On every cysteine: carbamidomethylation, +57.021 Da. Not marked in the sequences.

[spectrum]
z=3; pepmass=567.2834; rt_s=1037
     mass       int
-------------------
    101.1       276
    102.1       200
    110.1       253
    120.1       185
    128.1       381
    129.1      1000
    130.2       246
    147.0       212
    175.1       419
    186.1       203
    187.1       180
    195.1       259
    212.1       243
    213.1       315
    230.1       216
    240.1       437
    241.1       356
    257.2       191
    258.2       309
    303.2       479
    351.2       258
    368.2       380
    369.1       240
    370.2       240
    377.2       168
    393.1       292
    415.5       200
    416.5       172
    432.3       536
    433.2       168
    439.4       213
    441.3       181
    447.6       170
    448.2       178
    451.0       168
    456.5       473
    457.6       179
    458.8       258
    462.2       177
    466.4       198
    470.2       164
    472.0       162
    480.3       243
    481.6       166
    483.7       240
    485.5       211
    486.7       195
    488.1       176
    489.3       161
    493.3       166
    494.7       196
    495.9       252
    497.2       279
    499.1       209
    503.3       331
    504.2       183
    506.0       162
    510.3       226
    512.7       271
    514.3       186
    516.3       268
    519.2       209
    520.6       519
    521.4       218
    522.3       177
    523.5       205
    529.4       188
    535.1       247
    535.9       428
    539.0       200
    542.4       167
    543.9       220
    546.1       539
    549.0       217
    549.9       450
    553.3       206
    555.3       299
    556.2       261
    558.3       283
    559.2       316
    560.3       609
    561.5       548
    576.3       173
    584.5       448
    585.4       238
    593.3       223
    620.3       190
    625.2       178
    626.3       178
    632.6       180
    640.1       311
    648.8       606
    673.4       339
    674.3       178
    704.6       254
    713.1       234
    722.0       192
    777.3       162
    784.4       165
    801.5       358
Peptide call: QEEQQQQQLKEQR, near certain
PTMs: none | Elemental formula: C68H114N24O27 | Calculated mass: 1698.8285 Da | Matched intensity: 21% | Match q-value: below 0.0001 | Residues whose order the peaks leave open: Q1-E2, E3-Q4
Peak assignments: 560.3 is y4; 432.3 is y3; 303.2 is y2; 240.1 is b2-H2O; 175.1 is y1; 801.5 is y6; 673.4 is y5; 258.2 is b2; 497.2 is b4-H2O; 101.1 is a1; 593.3 is y9++; 230.1 is a2; 722.0 is y11++; 529.4 is y8++; 514.3 is b8++; 625.2 is b5-H2O; 674.3 is y5 isotope; 433.2 is y3 isotope

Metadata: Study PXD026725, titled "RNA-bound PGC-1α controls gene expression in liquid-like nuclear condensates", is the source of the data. Sample from Mus musculus. Enzyme: trypsin. MS2 resolution: low (0.5 m/z tolerance).